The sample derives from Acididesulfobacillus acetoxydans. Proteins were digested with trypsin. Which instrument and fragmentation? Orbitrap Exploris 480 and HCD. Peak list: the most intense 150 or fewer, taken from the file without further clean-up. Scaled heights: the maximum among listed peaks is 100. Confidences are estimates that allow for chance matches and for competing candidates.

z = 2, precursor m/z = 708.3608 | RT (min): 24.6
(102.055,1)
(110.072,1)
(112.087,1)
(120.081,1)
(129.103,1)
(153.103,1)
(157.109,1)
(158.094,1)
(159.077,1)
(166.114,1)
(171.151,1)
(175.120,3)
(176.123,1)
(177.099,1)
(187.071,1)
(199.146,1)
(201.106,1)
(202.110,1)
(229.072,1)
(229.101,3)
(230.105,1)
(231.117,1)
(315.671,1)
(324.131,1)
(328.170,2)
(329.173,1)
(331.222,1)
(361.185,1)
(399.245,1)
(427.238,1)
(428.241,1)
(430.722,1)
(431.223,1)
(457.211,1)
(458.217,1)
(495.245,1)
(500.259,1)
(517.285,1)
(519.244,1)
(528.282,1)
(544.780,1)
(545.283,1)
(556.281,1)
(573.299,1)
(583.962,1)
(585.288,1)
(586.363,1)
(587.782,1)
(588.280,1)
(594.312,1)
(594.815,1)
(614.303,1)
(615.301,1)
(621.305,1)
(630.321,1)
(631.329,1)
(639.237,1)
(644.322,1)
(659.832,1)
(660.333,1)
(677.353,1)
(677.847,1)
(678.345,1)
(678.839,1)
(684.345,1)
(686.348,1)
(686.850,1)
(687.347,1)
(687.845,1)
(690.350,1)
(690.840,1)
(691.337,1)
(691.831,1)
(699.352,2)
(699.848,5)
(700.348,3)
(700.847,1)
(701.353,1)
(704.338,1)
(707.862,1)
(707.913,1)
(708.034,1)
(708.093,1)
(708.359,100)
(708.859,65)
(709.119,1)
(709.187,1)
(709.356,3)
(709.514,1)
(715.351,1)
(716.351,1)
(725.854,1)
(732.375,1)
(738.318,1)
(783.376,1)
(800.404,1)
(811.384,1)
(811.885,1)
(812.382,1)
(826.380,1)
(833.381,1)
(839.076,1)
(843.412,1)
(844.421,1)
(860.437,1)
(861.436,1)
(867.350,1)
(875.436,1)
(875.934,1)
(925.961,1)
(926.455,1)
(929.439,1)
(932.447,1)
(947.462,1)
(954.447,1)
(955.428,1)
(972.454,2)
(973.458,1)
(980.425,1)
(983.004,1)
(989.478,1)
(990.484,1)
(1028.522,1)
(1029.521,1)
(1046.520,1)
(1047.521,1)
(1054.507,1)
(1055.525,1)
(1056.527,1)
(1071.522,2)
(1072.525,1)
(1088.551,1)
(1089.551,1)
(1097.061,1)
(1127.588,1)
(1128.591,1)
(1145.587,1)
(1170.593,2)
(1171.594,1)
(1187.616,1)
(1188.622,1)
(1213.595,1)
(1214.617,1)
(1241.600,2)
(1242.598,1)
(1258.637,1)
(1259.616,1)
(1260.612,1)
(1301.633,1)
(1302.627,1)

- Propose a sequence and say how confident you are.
  PMVVEQTNRGER
Confidence: 99%
Close rivals: none

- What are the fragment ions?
  m/z 102.055: Imm-E
m/z 112.087: Imm-R-17
m/z 157.109: y1-18
m/z 158.094: y1-17
m/z 159.077: int(GE-28)
m/z 171.151: int(VV-28)
m/z 175.120: y1
m/z 176.123: y1 iso1
m/z 187.071: int(GE)
m/z 199.146: int(VV)
m/z 201.106: a2
m/z 202.110: a2 iso1
m/z 229.101: b2
m/z 230.105: b2 iso1
m/z 231.117: int(MV)
m/z 328.170: b3
m/z 329.173: b3 iso1
m/z 361.185: y3
m/z 399.245: a4
m/z 427.238: b4
m/z 428.241: b4 iso1
m/z 430.722: y7^2
m/z 431.223: y7^2 iso1
m/z 495.245: y8^2
m/z 500.259: y4-17
m/z 517.285: y4
m/z 544.780: y9^2
m/z 545.283: y9^2 iso1
m/z 556.281: b5
m/z 594.312: y10^2
m/z 594.815: y10^2 iso1
m/z 614.303: y5-17
m/z 615.301: y5-17 iso1
m/z 621.305: b11^2
m/z 659.832: y11^2
m/z 660.333: y11^2 iso1
m/z 684.345: b6
m/z 699.352: parent-18^2
m/z 699.848: parent-17^2
m/z 700.348: parent-17^2 iso1
m/z 700.847: parent-17^2 iso2
m/z 701.353: parent-17^2 iso3
m/z 708.359: parent^2
m/z 708.859: parent^2 iso1
m/z 709.356: parent^2 iso2
m/z 715.351: y6-17
m/z 716.351: y6-17 iso1
m/z 732.375: y6
m/z 843.412: y7-17
m/z 844.421: y7-17 iso1
m/z 860.437: y7
m/z 861.436: y7 iso1
m/z 972.454: y8-17
m/z 973.458: y8-17 iso1
m/z 989.478: y8
m/z 990.484: y8 iso1
m/z 1055.525: b9
m/z 1056.527: b9 iso1
m/z 1071.522: y9-17
m/z 1072.525: y9-17 iso1
m/z 1088.551: y9
m/z 1089.551: y9 iso1
m/z 1170.593: y10-17
m/z 1171.594: y10-17 iso1
m/z 1187.616: y10
m/z 1188.622: y10 iso1
m/z 1241.600: b11
m/z 1242.598: b11 iso1
m/z 1301.633: y11-17
m/z 1302.627: y11-17 iso1

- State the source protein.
  ATP-dependent Clp protease proteolytic subunit (clpP, A0A8S0WKV6), residues 6 to 17.

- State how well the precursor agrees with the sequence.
  By calculation the m/z is 708.3566, which means an error of +5.9 ppm.

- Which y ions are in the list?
  y1, y3, y4, y6, y7, y8, y9, y10 and y11.

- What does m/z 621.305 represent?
  What appears at m/z 621.305 is b11^2, namely the first 11 residues (PMVVEQTNRGE), charge 2+.